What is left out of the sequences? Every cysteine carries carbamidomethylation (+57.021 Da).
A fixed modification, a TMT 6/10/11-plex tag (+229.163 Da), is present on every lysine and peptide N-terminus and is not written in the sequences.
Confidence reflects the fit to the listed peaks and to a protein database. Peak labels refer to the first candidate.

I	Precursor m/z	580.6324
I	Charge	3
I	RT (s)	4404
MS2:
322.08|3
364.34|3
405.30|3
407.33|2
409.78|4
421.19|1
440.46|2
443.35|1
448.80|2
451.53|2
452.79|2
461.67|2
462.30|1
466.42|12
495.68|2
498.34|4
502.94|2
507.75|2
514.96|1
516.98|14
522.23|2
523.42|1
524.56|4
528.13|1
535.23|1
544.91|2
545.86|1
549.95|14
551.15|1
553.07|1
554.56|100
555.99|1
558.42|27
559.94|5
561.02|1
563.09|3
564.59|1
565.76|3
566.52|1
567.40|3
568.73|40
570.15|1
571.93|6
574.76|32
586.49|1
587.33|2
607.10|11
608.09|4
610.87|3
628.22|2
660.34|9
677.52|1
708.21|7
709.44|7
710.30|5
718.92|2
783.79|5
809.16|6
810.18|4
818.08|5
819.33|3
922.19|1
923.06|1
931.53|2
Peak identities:
  322.08 y2 +FR
  549.95 y4 +EV
  607.10 y5 +G
  708.21 y6 +T
  809.16 y7 +T
  405.30 y7(2+)
  461.67 y8(2+) +L
  818.08 b5
  466.42 b6(2+) +L
  516.98 b7(2+) +T
  660.34 b10(2+) +TGE
  558.42 b8-18(2+)
  574.76 precursor-18(3+)
  551.15 y4 iso1
  608.09 y5 iso1
  810.18 y7 iso1
Candidate: DVDCVLTTGEVFR (prob. 0.99)
PTMs: only the fixed ones; Formula: C72[13C]4H123N18[15N]O25S; Theoretical neutral mass: 1738.8763 Da; Precursor error: -0.5 ppm; Backbone bonds with an ion: 7 of 12; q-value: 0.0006; From protein: Cytosolic iron-sulfur assembly component 3 (Ciao3, Q7TMW6); Order not shown by the fragments: D1-V5, F12-R13

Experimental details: The sample was sourced from Mus musculus. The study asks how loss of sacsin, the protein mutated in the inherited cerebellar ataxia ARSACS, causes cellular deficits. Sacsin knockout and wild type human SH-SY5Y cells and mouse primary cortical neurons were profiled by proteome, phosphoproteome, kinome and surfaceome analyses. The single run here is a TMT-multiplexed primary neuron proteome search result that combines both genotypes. Cleavage enzyme: trypsin. Spectra were acquired by CID fragmentation. Expect fragment mass errors of up to 0.5 m/z.